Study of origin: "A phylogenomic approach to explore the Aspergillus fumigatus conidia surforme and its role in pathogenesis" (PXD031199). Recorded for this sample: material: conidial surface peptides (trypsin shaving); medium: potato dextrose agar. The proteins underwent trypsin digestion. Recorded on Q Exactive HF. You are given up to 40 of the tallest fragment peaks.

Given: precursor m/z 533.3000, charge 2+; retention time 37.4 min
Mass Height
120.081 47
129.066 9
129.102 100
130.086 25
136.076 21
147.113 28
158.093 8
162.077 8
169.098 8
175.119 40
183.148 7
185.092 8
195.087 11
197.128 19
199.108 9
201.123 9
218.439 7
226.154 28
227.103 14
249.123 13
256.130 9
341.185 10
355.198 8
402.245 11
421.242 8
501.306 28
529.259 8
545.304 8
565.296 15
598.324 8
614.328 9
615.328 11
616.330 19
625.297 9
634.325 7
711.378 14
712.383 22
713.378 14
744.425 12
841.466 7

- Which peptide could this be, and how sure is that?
  [Gln->pyro-Glu]-QLPKDPTGVK (0.99)

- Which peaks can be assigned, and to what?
  147.113  y1
501.306  y5
616.330  y6
744.425  y7
421.242  y8²⁺
565.296  b5
129.102  y1-H2O
130.086  y1-NH3
598.324  y6-H2O
197.128  a2
256.130  internal PTG
355.198  internal PTGV

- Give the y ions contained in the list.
  y1, y5, y6, y7 and y8.

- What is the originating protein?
  Carboxypeptidase (IFM60648_04085, A0ABQ1A5J6, Aspergillus lentulus), residues 31 to 40; the same sequence is also encoded elsewhere (other genes: 5).

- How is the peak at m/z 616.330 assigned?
  m/z 616.330 is assigned as y6, that is, the last 6 residues (DPTGVK), charge 1+.